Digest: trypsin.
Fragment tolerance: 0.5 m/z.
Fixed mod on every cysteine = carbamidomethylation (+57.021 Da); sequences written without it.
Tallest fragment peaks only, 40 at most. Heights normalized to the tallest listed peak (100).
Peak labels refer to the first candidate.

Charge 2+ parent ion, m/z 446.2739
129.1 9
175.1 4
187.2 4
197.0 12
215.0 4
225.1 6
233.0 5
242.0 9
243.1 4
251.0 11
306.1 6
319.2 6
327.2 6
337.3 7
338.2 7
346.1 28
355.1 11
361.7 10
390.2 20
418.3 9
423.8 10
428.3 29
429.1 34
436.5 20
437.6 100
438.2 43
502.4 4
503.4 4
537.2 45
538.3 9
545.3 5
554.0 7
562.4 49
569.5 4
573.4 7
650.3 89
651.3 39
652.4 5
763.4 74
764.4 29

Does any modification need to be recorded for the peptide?
Modifications to report: none.

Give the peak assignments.
175.1 = y1+, 319.2 = y3+, 390.2 = y4+, 537.2 = y5+, 650.3 = y6+, 763.4 = y7+, 242.0 = b2+, 355.1 = b3+, 502.4 = b4+, 573.4 = b5+, 225.1 = b2-NH3+, 337.3 = b3-H2O+, 338.2 = b3-NH3+, 327.2 = a3+, 545.3 = a5+, 437.6 = precursor-H2O++, 438.2 = precursor-NH3++, 538.3 = y5+ 13C, 651.3 = y6+ 13C, 764.4 = y7+ 13C

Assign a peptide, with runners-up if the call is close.
KLLFAGSR
Confidence: 0.99
Not ruled out: none close